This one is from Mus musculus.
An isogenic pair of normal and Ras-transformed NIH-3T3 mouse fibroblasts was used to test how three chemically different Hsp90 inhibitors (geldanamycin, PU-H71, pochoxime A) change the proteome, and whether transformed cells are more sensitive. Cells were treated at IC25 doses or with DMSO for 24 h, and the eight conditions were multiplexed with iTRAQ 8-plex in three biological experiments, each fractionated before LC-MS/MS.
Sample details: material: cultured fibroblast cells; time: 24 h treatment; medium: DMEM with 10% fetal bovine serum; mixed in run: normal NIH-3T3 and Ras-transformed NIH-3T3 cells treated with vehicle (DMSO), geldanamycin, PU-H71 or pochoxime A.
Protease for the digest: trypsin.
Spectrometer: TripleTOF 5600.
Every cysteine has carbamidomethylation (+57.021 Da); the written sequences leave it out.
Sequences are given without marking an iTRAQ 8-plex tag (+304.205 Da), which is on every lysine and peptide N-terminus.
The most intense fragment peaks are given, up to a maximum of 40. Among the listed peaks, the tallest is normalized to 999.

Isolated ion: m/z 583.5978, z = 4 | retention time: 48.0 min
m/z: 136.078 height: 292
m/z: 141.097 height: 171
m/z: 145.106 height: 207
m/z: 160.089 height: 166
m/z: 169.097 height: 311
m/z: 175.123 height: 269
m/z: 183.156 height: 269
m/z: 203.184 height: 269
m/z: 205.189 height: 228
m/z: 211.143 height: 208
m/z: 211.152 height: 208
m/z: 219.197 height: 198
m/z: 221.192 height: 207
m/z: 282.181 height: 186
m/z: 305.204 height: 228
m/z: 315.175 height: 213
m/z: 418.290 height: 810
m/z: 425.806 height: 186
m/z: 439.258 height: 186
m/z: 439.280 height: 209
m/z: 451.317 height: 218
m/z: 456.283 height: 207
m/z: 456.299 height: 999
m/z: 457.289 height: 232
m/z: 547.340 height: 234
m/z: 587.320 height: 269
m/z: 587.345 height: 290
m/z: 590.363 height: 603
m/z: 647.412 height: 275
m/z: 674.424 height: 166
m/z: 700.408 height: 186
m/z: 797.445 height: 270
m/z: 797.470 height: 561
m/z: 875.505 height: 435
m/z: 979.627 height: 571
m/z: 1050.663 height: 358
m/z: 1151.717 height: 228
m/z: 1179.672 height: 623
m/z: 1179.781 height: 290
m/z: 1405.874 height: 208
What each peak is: PAI internal = 282.181, b1 = 418.290, b2++ = 425.806, y4-NH3 = 439.258, y4 = 456.299, y5 = 587.320, b5++ = 590.363, y6 = 700.408, y7 = 797.470, b3 = 979.627, b4 = 1050.663, b7 = 1405.874
Top candidate: LKEAELLEPLMPAIR
Reliability: very high
Modifications: only the fixed ones | Chemical formula: C92[13C]14H183N25[15N]2O28S | Mass error: -10.1 ppm | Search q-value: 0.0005 | Organism: Mus musculus | Observed mass: 2330.362 Da | Stretches of unproven order: P12-R15